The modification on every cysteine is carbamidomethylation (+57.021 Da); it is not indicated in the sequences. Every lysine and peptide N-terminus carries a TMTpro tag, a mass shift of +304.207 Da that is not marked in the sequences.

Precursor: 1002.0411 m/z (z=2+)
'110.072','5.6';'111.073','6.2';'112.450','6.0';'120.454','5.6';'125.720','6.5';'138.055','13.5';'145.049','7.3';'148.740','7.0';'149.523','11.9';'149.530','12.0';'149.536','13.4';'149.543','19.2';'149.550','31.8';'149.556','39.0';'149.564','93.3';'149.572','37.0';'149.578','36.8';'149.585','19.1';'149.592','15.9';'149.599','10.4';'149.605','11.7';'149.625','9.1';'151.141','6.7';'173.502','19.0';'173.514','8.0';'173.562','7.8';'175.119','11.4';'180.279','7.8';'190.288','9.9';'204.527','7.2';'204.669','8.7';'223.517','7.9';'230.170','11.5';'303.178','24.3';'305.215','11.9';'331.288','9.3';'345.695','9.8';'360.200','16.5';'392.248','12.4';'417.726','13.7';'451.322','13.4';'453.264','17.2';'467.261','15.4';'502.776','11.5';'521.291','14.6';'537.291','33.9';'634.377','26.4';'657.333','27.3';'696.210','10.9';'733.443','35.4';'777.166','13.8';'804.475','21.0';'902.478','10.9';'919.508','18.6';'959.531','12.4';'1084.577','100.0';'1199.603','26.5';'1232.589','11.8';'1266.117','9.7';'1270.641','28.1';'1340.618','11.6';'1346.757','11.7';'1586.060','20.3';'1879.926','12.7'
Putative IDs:
1) SELVAN(+0.98)NVTLPAGEQR, probability 0.99
Chemical formula: C79[13C]7H144N22[15N]2O30
Calculated mass: 2002.0656 Da
Share of listed intensity explained: 33%
Bonds covered: 9 of 15
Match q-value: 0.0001
Organism: Mus musculus
Precursor neutral mass: 2002.068 Da
Order not fixed by the main ion series: N7-L10, P11-E14
Interpreted peaks:
'110.072','5.6' (n/a);'111.073','6.2' (n/a);'112.450','6.0' (n/a);'120.454','5.6' (n/a);'125.720','6.5' (n/a);'138.055','13.5' (n/a);'145.049','7.3' (n/a);'148.740','7.0' (n/a);'149.523','11.9' (n/a);'149.530','12.0' (n/a);'149.536','13.4' (n/a);'149.543','19.2' (n/a);'149.550','31.8' (n/a);'149.556','39.0' (n/a);'149.564','93.3' (n/a);'149.572','37.0' (n/a);'149.578','36.8' (n/a);'149.585','19.1' (n/a);'149.592','15.9' (n/a);'149.599','10.4' (n/a);'149.605','11.7' (n/a);'149.625','9.1' (n/a);'151.141','6.7' (n/a);'173.502','19.0' (n/a);'173.514','8.0' (n/a);'173.562','7.8' (n/a);'175.119','11.4' (y(1));'180.279','7.8' (n/a);'190.288','9.9' (n/a);'204.527','7.2' (n/a);'204.669','8.7' (n/a);'223.517','7.9' (n/a);'230.170','11.5' (n/a);'303.178','24.3' (y(2));'305.215','11.9' (cleaved tag);'331.288','9.3' (n/a);'345.695','9.8' (n/a);'360.200','16.5' (n/a);'392.248','12.4' (b(1));'417.726','13.7' (n/a);'451.322','13.4' (n/a);'453.264','17.2' (n/a);'467.261','15.4' (n/a);'502.776','11.5' (n/a);'521.291','14.6' (b(2));'537.291','33.9' (n/a);'634.377','26.4' (b(3));'657.333','27.3' (y(6));'696.210','10.9' (n/a);'733.443','35.4' (b(4));'777.166','13.8' (n/a);'804.475','21.0' (b(5));'902.478','10.9' (b(6)-NH3);'919.508','18.6' (b(6));'959.531','12.4' (n/a);'1084.577','100.0' (y(10));'1199.603','26.5' (y(11));'1232.589','11.8' (n/a);'1266.117','9.7' (n/a);'1270.641','28.1' (y(12));'1340.618','11.6' (n/a);'1346.757','11.7' (b(10));'1586.060','20.3' (n/a);'1879.926','12.7' (n/a)

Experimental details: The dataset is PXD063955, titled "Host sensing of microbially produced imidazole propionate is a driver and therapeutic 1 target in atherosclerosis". Sample origin: Mus musculus. Digestion enzyme: trypsin. Tandem mass spectra were obtained on Orbitrap Fusion by means of HCD fragmentation.